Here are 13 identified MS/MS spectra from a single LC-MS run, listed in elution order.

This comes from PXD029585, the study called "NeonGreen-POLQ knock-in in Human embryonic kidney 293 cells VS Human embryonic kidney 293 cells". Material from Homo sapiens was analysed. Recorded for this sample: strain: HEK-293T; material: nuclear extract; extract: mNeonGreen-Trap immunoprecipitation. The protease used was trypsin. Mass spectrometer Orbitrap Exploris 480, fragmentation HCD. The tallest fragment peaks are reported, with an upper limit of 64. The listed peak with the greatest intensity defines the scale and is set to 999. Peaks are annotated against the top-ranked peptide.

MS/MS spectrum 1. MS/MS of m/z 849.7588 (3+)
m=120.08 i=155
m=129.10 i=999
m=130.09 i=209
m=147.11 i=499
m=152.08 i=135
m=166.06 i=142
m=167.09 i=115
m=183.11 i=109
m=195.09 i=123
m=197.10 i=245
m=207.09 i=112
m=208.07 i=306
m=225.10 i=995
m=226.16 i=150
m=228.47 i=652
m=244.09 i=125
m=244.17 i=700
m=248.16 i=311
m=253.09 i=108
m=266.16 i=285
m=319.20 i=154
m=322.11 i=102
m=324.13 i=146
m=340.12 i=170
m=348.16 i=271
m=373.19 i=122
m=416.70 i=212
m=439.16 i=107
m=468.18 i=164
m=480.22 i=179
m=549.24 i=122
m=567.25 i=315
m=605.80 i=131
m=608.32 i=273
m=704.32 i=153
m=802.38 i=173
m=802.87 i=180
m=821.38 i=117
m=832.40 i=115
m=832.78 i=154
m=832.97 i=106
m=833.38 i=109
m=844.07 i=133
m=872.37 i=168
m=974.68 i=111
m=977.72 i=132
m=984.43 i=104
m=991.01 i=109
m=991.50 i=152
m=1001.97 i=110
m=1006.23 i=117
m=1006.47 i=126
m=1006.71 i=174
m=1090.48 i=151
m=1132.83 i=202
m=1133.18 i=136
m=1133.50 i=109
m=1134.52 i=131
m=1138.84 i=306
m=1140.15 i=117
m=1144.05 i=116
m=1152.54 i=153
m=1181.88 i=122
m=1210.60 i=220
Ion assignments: 147.11 y1 | 244.17 y2 | 1210.60 y12 | 605.80 y12^2+ | 991.01 y20^2+ | 324.13 b3 | 439.16 b4 | 567.25 b5 | 1152.54 b11 | 129.10 y1-18 | 130.09 y1-17 | 226.16 y2-18 | 549.24 b5-18 | 373.19 b7-18^2+ | 1006.47 b9-18 | 1134.52 b11-18 | 821.38 b16-17^2+ | 1001.97 b20-18^2+ | 1144.05 b23-17^2+ | 844.07 parent-17^3+ | 120.08 imm F
Leading candidate: EGHDKPVFNGAGKPHSSTSSPSVPK
Match probability: 0.90

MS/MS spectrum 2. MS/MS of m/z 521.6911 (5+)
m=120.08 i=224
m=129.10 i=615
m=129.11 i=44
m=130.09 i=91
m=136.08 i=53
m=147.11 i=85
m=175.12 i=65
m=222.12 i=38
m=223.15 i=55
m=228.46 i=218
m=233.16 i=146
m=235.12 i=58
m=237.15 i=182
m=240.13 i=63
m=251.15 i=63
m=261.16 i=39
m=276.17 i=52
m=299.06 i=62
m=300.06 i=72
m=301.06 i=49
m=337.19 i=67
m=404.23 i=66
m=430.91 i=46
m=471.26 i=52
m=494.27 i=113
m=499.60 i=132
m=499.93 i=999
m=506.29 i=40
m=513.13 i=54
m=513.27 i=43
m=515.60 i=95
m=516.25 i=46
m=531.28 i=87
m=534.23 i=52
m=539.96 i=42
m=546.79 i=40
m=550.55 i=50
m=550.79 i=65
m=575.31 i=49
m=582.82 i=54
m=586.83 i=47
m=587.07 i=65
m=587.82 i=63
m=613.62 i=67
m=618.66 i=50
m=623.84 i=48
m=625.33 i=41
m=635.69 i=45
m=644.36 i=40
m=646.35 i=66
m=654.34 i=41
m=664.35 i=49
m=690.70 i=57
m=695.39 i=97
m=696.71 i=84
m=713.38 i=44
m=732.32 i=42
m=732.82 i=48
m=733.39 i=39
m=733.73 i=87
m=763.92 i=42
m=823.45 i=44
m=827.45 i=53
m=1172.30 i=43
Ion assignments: 147.11 y1 | 695.39 y6 | 823.45 y7 | 531.28 y9^2+ | 587.82 y10^2+ | 644.36 y11^2+ | 827.45 y14^2+ | 664.35 y17^3+ | 696.71 y18^3+ | 261.16 b2 | 129.10 y1-18 | 130.09 y1-17 | 763.92 b13-17^2+ | 233.16 a2 | 120.08 imm F | 129.11 imm R
Leading candidate: LFKQPSHLQTHLLTHQGTRPHK
Match probability: 0.90

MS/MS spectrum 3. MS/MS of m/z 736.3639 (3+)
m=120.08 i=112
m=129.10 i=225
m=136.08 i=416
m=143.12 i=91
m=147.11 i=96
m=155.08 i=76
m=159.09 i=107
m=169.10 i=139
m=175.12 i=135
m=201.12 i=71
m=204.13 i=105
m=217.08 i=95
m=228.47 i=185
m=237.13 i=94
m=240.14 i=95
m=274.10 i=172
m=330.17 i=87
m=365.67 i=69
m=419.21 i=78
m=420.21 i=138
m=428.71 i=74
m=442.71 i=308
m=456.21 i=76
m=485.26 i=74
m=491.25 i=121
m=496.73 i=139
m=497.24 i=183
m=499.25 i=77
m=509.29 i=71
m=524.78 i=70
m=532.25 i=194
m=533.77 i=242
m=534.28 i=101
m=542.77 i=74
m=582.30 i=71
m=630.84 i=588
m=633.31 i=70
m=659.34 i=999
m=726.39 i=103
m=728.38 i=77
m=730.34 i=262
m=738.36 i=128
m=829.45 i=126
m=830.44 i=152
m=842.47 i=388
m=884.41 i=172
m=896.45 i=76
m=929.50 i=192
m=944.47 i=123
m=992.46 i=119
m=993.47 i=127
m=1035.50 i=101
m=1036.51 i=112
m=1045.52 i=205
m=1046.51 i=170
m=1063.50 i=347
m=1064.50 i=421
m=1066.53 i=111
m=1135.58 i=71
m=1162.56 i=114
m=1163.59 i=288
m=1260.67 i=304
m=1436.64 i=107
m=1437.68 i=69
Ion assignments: 147.11 y1 | 204.13 y2 | 420.21 y4 | 491.25 y5 | 659.34 y7 | 330.17 y7^2+ | 829.45 y9 | 944.47 y10 | 1045.52 y11 | 726.39 b7 | 992.46 b9 | 496.73 b9^2+ | 1063.50 b10 | 532.25 b10^2+ | 1162.56 b11 | 129.10 y1-18 | 993.47 b20-18^2+ | 1035.50 a10 | 240.14 int PAA | 274.10 int TDG | 456.21 int PAASE | 136.08 imm Y | 1036.51 a10 isotope | 1064.50 b10 isotope
Leading candidate: AQRPTATYCAVTDGIPAASEGK
Match probability: 0.99

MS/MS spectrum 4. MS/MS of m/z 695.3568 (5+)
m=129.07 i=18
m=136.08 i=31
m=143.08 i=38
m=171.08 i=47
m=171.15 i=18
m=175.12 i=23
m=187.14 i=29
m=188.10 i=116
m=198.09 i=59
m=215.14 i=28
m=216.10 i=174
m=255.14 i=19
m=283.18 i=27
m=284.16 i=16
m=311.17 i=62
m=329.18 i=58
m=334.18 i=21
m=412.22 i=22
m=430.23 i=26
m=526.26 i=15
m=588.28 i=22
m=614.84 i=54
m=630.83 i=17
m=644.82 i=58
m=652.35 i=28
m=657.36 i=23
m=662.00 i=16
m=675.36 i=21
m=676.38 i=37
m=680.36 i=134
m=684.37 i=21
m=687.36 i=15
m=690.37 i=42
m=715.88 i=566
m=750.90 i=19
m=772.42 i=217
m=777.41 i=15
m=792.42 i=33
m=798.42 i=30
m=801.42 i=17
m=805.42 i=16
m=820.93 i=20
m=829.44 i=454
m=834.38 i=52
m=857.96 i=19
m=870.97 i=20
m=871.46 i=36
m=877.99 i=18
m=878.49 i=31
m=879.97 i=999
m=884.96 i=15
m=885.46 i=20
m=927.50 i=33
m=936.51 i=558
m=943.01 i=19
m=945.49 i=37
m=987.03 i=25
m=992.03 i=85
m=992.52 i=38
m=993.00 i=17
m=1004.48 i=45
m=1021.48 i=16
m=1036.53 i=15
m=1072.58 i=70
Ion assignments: 175.12 y1 | 834.38 y7 | 1004.48 y9 | 1021.48 b9 | 588.28 b11^2+ | 644.82 b12^2+ | 750.90 b14^2+ | 801.42 b15^2+ | 857.96 b16^2+ | 1036.53 b20^2+ | 792.42 b15-18^2+
Leading candidate: VSHRSHSTEPGLVLTLGQGDVGQLGLGENVMER
Match probability: 0.90

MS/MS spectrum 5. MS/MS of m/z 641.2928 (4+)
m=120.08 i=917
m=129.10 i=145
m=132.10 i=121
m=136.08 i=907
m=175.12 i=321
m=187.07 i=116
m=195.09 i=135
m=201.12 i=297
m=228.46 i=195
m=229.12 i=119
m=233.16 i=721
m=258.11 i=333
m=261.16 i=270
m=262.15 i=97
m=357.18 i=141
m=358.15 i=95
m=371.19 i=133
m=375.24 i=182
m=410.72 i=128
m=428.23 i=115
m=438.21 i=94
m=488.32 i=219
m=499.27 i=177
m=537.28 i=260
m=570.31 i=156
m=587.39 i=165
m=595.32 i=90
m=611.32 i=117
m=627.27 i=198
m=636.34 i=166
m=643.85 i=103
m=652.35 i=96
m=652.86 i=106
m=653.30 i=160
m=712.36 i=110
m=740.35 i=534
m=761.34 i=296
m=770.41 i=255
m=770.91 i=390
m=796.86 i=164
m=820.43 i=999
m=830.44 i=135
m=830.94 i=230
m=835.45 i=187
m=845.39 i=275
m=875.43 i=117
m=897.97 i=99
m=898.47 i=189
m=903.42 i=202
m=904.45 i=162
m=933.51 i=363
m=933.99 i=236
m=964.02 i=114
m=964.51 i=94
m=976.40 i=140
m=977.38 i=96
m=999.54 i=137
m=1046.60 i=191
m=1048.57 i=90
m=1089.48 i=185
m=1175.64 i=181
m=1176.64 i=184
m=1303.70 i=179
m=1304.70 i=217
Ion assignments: 175.12 y1 | 653.30 y10^2+ | 761.34 y12^2+ | 796.86 y13^2+ | 845.39 y14^2+ | 195.09 b2 | 358.15 b3 | 627.27 b5-18 | 740.35 b6-18 | 120.08 imm F | 136.08 imm Y
Leading candidate: GHYWTIDPASEFMFEEGSFRR
Match probability: 0.90
Probably mixed in: LFADAVQELLPQYKER/3 at m/z 640.68, with 261.16 b2 | 595.32 y4 | 820.43 y6 | 933.51 y7 | 1046.60 y8 | 1175.64 y9 | 1303.70 y10

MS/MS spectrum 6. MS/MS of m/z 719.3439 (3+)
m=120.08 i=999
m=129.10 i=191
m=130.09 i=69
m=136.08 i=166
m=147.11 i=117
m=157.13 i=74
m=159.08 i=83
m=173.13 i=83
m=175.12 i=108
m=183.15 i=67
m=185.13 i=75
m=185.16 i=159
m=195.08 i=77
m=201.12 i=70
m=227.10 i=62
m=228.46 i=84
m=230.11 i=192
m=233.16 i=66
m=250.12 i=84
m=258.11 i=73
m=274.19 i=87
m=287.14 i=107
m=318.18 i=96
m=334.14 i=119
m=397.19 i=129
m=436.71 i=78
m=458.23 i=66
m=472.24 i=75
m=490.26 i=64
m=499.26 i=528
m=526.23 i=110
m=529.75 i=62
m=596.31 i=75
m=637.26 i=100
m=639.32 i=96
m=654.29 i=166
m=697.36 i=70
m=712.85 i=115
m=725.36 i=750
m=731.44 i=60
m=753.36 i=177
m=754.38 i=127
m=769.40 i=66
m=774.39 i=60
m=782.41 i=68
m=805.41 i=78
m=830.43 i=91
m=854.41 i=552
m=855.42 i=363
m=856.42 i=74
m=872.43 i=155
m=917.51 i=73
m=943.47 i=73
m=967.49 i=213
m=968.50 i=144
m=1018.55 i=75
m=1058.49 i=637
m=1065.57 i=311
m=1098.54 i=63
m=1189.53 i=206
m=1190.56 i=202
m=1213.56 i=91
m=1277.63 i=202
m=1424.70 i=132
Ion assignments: 147.11 y1 | 250.12 y2 | 397.19 y3 | 526.23 y4 | 654.29 y5 | 753.36 y6 | 854.41 y7 | 967.49 y8 | 1098.54 y9 | 1213.56 y10 | 499.26 b4 | 596.31 b5 | 725.36 b6 | 872.43 b7 | 436.71 b7^2+ | 943.47 b8 | 472.24 b8^2+ | 1058.49 b9 | 529.75 b9^2+ | 1189.53 b10 | 129.10 y1-18 | 130.09 y1-17 | 637.26 y5-17 | 697.36 a6 | 173.13 int TV-28 | 201.12 int TV | 227.10 int PE | 258.11 int QE | 334.14 int FAD | 458.23 int TVQE | 120.08 imm F
Leading candidate: RQVDPEFADMITVQEFCK
Match probability: 0.99
Probably mixed in: TQGFLALFSGDTGEIKSEVR/3 at m/z 719.04, with 175.12 y1 | 230.11 b2 | 274.19 y2 | 287.14 b3 | 490.26 y4 | 731.44 y6 | 917.51 y8 | 1018.55 y9 | 1277.63 y12 | 1424.70 y13

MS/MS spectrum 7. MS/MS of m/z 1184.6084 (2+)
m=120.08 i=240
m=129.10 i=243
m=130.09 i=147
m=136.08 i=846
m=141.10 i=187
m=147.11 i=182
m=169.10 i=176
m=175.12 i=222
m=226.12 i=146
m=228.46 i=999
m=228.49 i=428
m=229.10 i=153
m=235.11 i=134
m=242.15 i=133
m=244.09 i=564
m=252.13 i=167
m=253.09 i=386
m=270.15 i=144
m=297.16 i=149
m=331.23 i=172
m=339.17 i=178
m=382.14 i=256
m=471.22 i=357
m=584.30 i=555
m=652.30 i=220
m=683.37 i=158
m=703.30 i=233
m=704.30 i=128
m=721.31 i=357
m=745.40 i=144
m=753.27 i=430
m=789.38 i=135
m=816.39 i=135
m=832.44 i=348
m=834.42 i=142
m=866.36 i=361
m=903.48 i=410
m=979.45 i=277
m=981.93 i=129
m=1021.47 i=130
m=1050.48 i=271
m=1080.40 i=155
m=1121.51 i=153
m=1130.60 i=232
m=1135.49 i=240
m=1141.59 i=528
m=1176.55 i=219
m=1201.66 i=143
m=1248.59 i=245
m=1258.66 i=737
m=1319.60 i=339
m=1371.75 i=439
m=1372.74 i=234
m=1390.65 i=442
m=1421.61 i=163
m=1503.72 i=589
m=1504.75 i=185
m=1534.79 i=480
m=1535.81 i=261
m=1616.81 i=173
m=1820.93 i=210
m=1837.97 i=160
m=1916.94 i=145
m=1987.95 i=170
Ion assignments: 147.11 y1 | 331.23 y3 | 745.40 y7 | 832.44 y8 | 903.48 y9 | 1130.60 y11 | 1201.66 y12 | 1258.66 y13 | 1371.75 y14 | 721.31 b8 | 129.10 y1-18 | 130.09 y1-17 | 297.16 b4-18 | 703.30 b8-18 | 816.39 b9-18 | 979.45 b10-18 | 242.15 int LGA | 120.08 imm F | 136.08 imm Y
Leading candidate: IGSGSFGDIYLGANIASGEEVAIK
Match probability: 0.90

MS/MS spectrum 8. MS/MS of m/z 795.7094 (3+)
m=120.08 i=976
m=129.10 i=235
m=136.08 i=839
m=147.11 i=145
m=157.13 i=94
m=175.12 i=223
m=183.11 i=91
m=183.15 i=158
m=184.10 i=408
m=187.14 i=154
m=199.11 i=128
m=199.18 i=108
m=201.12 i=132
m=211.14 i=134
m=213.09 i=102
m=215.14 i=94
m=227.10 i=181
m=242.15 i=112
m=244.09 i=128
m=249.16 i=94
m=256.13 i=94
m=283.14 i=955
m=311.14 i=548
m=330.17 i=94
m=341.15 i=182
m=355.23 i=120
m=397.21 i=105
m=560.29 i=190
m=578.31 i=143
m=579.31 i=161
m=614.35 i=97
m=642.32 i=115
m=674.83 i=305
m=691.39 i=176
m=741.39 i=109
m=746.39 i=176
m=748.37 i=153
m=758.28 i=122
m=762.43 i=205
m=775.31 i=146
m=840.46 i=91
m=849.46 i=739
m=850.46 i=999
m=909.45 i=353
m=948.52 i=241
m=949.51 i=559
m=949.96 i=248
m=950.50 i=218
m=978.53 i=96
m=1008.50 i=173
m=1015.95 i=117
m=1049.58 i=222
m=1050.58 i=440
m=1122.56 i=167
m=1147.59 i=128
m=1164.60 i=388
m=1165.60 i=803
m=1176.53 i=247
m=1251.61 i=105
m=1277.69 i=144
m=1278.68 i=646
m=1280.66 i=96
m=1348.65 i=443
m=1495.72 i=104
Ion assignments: 147.11 y1 | 560.29 y4 | 746.39 y6 | 909.45 y7 | 1008.50 y8 | 1122.56 y9 | 1251.61 y10 | 1348.65 y11 | 674.83 y11^2+ | 1495.72 y12 | 748.37 y12^2+ | 129.10 y1-18 | 642.32 y5-17 | 341.15 int PEN | 120.08 imm F | 136.08 imm Y
Leading candidate: ICTICNELFPENVYSVHFEK
Match probability: 0.90
Probably mixed in: FYLDTVSALNFAAR/2 at m/z 794.41, with 175.12 y1 | 311.14 b2 | 578.31 y5 | 762.43 y7 | 849.46 y8 | 948.52 y9 | 1049.58 y10 | 1164.60 y11 | 1277.69 y12

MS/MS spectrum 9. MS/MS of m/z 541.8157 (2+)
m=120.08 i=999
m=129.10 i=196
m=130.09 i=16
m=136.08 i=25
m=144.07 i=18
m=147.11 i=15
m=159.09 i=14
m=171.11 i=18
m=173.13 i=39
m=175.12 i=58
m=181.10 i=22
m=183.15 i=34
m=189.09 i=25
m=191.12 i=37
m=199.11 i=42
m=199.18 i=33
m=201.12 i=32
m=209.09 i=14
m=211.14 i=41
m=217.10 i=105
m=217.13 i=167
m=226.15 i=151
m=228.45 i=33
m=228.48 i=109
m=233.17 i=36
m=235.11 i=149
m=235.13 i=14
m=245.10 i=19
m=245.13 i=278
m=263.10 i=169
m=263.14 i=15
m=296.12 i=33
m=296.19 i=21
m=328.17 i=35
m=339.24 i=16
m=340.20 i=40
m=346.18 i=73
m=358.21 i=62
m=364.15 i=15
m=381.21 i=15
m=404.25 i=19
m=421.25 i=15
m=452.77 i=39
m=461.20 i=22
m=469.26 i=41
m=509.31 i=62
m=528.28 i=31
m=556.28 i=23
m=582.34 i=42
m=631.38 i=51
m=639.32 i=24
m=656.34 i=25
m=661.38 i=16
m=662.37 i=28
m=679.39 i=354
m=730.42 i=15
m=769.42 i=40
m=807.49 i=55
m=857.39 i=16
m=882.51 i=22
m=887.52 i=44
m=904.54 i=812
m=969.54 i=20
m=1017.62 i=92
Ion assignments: 147.11 y1 | 381.21 y3 | 528.28 y4 | 656.34 y5 | 769.42 y6 | 882.51 y7 | 969.54 y8 | 201.12 b2 | 129.10 y1-18 | 130.09 y1-17 | 639.32 y5-17 | 296.19 b3-18 | 173.13 a2 | 120.08 imm F
Leading candidate: LSLIQFFSK
Match probability: 0.99
Probably mixed in: FDTPFLPKPLFFR/3 at m/z 542.30, with 175.12 y1 | 263.10 b2 | 364.15 b3 | 461.20 b4 | 469.26 y3 | 679.39 y5 | 807.49 y6 | 904.54 y7 | 1017.62 y8

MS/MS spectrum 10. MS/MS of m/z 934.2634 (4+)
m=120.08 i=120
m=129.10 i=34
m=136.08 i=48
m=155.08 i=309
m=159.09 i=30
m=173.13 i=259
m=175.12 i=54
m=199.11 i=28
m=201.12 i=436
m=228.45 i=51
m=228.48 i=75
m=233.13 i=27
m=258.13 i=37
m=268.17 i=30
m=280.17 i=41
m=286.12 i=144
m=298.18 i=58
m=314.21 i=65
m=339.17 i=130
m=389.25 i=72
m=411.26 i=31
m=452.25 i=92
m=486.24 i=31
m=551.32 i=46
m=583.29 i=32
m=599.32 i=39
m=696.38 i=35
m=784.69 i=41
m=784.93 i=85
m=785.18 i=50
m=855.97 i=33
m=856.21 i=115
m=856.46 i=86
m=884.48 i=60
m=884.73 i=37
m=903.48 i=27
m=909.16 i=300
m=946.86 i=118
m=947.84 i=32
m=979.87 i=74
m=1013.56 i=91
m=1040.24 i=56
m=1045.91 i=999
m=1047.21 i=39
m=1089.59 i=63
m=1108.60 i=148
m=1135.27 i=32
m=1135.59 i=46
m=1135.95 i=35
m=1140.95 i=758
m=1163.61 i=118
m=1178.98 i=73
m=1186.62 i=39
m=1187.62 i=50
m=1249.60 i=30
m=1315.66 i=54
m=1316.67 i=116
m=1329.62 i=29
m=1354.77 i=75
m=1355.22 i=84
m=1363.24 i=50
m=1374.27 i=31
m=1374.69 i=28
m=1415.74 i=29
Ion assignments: 175.12 y1 | 389.25 y3 | 1363.24 y23^2+ | 909.16 y23^3+ | 946.86 y24^3+ | 979.87 y25^3+ | 1013.56 y26^3+ | 1045.91 y27^3+ | 1089.59 y28^3+ | 1108.60 y29^3+ | 1140.95 y30^3+ | 855.97 y30^4+ | 201.12 b2 | 314.21 b3 | 411.26 b4 | 599.32 b6 | 696.38 b7 | 173.13 a2 | 155.08 int PG | 199.11 int PT | 268.17 int IPG | 280.17 int PTV-18 | 286.12 int PGM | 298.18 int PTV | 583.29 int PGMPTV | 136.08 imm Y | 856.21 y30^4+ isotope | 856.46 y30^4+ 2nd isotope
Leading candidate: TVIPGMPTVIPPGLTREQERAYIVQLQIEDLTR
Match probability: 0.90

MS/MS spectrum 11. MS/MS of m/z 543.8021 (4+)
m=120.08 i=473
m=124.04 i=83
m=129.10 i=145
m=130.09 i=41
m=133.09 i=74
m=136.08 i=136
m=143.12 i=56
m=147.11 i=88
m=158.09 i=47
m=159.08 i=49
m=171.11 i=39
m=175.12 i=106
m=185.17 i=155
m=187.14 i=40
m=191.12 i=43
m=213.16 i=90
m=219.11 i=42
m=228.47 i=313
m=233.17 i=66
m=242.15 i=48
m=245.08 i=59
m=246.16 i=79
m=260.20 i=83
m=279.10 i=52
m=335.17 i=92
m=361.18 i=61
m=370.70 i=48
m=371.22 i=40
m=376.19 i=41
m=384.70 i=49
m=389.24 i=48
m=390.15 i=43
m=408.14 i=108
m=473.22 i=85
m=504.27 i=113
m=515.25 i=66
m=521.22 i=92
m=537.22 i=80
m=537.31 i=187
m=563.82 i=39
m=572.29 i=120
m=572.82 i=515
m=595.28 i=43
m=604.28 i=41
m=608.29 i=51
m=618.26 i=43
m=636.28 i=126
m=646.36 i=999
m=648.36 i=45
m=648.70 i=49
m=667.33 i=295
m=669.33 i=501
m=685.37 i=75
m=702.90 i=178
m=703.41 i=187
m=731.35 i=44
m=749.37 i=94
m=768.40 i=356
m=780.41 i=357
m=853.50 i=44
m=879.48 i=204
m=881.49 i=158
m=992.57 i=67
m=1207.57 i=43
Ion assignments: 175.12 y1 | 376.19 y4 | 537.31 y10^2+ | 572.82 y11^2+ | 646.36 y12^2+ | 702.90 y13^2+ | 669.33 b6 | 335.17 b6^2+ | 768.40 b7 | 384.70 b7^2+ | 881.49 b8 | 158.09 y1-17 | 563.82 y11-18^2+ | 853.50 a8 | 185.17 int VI-28 | 191.12 int FA-28 | 213.16 int VI | 219.11 int FA | 120.08 imm F | 703.41 y13^2+ isotope
Leading candidate: TQRPADVIFATVRELVSGGR
Match probability: 0.90
Probably mixed in: GM[+15.9949]GGAFVLVLYDEIK/3 at m/z 543.28, with 147.11 y1 | 260.20 y2 | 389.24 y3 | 390.15 b5 | 504.27 y4 | 537.22 b6 | 636.28 b7 | 667.33 y5 | 749.37 b8 | 780.41 y6 | 879.48 y7 | 992.57 y8

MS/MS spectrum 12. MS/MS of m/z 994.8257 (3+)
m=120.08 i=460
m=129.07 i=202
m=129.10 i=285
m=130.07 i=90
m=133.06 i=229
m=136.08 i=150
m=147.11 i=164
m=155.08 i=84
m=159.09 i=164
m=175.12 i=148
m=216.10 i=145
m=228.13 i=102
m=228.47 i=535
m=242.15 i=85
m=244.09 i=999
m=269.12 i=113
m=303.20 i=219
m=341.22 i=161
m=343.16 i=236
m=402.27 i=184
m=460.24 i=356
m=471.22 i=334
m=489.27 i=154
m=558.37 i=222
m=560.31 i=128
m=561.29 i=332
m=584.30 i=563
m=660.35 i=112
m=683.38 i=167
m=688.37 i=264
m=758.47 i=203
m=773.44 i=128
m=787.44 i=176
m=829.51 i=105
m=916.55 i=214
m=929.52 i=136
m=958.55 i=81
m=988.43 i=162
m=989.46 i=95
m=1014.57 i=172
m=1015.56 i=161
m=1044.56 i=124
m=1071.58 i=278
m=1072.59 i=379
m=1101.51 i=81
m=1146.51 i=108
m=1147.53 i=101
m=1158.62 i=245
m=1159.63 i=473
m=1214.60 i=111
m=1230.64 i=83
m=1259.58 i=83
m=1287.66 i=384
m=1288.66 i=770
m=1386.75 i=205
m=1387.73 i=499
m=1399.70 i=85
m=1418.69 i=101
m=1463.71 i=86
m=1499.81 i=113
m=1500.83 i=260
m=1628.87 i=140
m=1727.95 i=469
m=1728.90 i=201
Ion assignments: 147.11 y1 | 303.20 y3 | 402.27 y4 | 558.37 y6 | 758.47 y8 | 829.51 y9 | 916.55 y10 | 1463.71 y15 | 1146.51 b11 | 1259.58 b12 | 129.10 y1-18 | 228.13 a3 | 120.08 imm F
Leading candidate: ASPGNLSQFEDILFGNNDM[+15.9949]SASIGVVGVK
Match probability: 0.90

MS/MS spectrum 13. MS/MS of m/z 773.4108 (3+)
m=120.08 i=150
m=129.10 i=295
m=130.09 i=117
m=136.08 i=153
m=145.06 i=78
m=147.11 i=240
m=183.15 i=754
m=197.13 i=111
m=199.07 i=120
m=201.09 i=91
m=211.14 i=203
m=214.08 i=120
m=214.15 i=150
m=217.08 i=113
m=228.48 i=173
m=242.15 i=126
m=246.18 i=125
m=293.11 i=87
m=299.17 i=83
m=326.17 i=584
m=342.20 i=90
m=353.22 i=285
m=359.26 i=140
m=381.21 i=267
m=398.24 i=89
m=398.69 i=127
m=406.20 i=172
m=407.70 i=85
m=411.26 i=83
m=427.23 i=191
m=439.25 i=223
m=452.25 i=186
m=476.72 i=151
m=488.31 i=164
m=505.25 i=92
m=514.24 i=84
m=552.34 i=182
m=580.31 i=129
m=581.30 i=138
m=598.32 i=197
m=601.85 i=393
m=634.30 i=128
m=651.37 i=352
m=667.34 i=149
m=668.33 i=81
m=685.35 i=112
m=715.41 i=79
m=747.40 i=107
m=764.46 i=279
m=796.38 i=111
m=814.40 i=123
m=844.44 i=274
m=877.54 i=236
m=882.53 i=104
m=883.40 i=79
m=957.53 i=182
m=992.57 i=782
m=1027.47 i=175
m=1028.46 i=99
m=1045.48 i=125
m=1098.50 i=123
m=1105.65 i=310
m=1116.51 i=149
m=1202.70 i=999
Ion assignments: 147.11 y1 | 246.18 y2 | 359.26 y3 | 488.31 y4 | 651.37 y5 | 764.46 y6 | 877.54 y7 | 992.57 y8 | 1105.65 y9 | 1202.70 y10 | 601.85 y10^2+ | 242.15 b2 | 299.17 b3 | 398.24 b4 | 598.32 b6 | 685.35 b7 | 814.40 b8 | 1045.48 b11 | 1116.51 b12 | 129.10 y1-18 | 130.09 y1-17 | 381.21 b4-17 | 452.25 b5-17 | 580.31 b6-18 | 581.30 b6-17 | 667.34 b7-18 | 668.33 b7-17 | 796.38 b8-18 | 1027.47 b11-18 | 1028.46 b11-17 | 1098.50 b12-18 | 214.15 a2 | 145.06 int SG | 183.15 int PI-28 | 199.07 int ES-18 | 201.09 int AE | 211.14 int PI | 217.08 int ES | 293.11 int YE | 326.17 int PID | 342.20 int IDL | 406.20 int LYE | 439.25 int PIDL | 552.34 int PIDLL | 136.08 imm Y
Leading candidate: QLGVAESESSGAPIDLLYELVK
Match probability: 0.99